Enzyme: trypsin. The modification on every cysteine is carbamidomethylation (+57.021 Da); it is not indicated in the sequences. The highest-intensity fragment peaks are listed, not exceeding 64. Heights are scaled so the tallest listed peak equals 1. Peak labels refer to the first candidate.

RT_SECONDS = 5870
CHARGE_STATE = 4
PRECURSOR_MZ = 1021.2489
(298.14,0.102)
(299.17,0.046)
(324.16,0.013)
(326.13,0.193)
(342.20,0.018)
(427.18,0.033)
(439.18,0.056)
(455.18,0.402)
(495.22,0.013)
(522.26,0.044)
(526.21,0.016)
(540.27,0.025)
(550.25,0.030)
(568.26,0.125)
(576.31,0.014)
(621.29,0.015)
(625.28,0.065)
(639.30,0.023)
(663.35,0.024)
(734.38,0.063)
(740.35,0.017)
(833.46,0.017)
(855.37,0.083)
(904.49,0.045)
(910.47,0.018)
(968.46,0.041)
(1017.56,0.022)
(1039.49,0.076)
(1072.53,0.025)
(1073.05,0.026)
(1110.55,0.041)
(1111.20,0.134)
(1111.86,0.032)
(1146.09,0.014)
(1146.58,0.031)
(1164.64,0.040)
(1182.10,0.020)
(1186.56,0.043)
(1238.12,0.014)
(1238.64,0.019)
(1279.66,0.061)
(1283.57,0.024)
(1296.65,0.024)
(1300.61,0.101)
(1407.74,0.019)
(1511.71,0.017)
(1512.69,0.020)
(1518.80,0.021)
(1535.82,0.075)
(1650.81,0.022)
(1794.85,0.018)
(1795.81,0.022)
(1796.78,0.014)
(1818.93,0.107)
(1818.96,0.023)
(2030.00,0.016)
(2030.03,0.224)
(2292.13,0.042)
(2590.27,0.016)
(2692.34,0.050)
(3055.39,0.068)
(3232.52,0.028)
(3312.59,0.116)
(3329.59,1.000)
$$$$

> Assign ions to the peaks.
y4	576.31
y5 +S	663.35
y6 +A	734.38
y7 +V	833.46
y8 +A	904.49
y9 +L	1017.56
y10 +F	1164.64
y11 +D	1279.66
y12 +K	1407.74
y13 +Q	1535.82
y16 +PAD	1818.93
y18 +PN	2030.03
y19++ +N	1072.53
y20++ +F	1146.09
y22++ +LA	1238.12
y23 +D	2590.27
y29	3232.52
y30 +P	3329.59
y30+++	1110.55
b3 +(pyro)-QDV	326.13
b4 +E	455.18
b5 +L	568.26
b6 +G	625.28
y13-NH3	1518.80
y30-NH3	3312.59
b5-H2O	550.25
a3	298.14
a4	427.18
a5	540.27
internal LGQ	299.17
internal PPE	324.16
internal VEL	342.20
internal PPED	439.18
internal PNPAD	495.22
internal PPEDS	526.21
internal PPEDSI	639.30

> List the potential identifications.
(pyro)-QDVELGQPPEDSITDLAFNPNPADQKDFLAVASWDKK [99%]

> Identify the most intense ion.
For m/z 3329.59, the assignment is y30: the last 30 residues (PPEDSITDLAFNPNPADQKDFLAVASWDKK), charge 1+.

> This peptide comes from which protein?
Poly(A)+ RNA export protein (SMACR_05598, A0A8S8ZHL0), residues 21 to 57.

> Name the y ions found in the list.
y4, y5, y6, y7, y8, y9, y10, y11, y12, y13, y16, y18, y19, y20, y22, y23, y29 and y30.

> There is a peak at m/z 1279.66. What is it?
Assignment for m/z 1279.66: y11, i.e. the last 11 residues (DFLAVASWDKK), charge 1+.